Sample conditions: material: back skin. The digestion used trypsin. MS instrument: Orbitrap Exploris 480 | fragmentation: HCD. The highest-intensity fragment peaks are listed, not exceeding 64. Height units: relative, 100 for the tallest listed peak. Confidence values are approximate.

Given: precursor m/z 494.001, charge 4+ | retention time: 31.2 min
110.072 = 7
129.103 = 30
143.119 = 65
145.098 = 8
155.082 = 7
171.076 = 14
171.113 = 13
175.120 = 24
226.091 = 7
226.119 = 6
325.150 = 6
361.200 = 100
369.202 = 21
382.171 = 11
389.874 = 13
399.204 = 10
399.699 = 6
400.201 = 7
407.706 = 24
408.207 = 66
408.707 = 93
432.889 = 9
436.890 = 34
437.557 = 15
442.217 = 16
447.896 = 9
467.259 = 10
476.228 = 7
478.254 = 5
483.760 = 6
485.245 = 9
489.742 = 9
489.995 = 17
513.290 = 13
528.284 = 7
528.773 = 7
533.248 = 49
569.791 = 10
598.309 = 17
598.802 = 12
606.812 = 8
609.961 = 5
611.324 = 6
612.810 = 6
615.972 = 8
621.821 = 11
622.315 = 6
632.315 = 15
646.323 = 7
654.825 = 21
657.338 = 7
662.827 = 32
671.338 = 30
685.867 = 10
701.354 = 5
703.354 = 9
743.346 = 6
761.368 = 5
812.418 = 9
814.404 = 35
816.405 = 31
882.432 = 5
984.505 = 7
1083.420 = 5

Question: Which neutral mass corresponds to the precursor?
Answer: The neutral mass is 1971.975 Da, from (m/z − 1.00728) × 4.

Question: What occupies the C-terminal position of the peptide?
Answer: Arginine [R].

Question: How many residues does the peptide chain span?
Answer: 16 residues.

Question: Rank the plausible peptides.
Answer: KEDTEKERPVEVGDWR
Match probability: 0.99
Not ruled out: none found

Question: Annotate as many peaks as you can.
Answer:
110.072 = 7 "?"
129.103 = 30 "?"
143.119 = 65 "?"
145.098 = 8 "?"
155.082 = 7 "?"
171.076 = 14 "?"
171.113 = 13 "?"
175.120 = 24 "y1"
226.091 = 7 "?"
226.119 = 6 "?"
325.150 = 6 "?"
361.200 = 100 "y2"
369.202 = 21 "?"
382.171 = 11 "?"
389.874 = 13 "?"
399.204 = 10 "?"
399.699 = 6 "?"
400.201 = 7 "?"
407.706 = 24 "?"
408.207 = 66 "?"
408.707 = 93 "?"
432.889 = 9 "?"
436.890 = 34 "?"
437.557 = 15 "?"
442.217 = 16 "?"
447.896 = 9 "b11+++"
467.259 = 10 "?"
476.228 = 7 "y3"
478.254 = 5 "?"
483.760 = 6 "?"
485.245 = 9 "?"
489.742 = 9 "p-NH3++++"
489.995 = 17 "p-NH3++++ M+1"
513.290 = 13 "?"
528.284 = 7 "?"
528.773 = 7 "?"
533.248 = 49 "y4"
569.791 = 10 "?"
598.309 = 17 "b10-NH3++"
598.802 = 12 "?"
606.812 = 8 "b10++"
609.961 = 5 "?"
611.324 = 6 "?"
612.810 = 6 "y10-H2O++"
615.972 = 8 "?"
621.821 = 11 "y10++"
622.315 = 6 "?"
632.315 = 15 "y5"
646.323 = 7 "?"
654.825 = 21 "?"
657.338 = 7 "?"
662.827 = 32 "b11-NH3++"
671.338 = 30 "b11++"
685.867 = 10 "y11++"
701.354 = 5 "?"
703.354 = 9 "?"
743.346 = 6 "y6-H2O"
761.368 = 5 "y6"
812.418 = 9 "?"
814.404 = 35 "?"
816.405 = 31 "?"
882.432 = 5 "?"
984.505 = 7 "?"
1083.420 = 5 "?"

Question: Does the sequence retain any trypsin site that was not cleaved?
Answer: missed=2; after K1 and K6.

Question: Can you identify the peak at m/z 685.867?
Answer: Identity of m/z 685.867: y11++ - the last 11 residues (KERPVEVGDWR), charge 2+.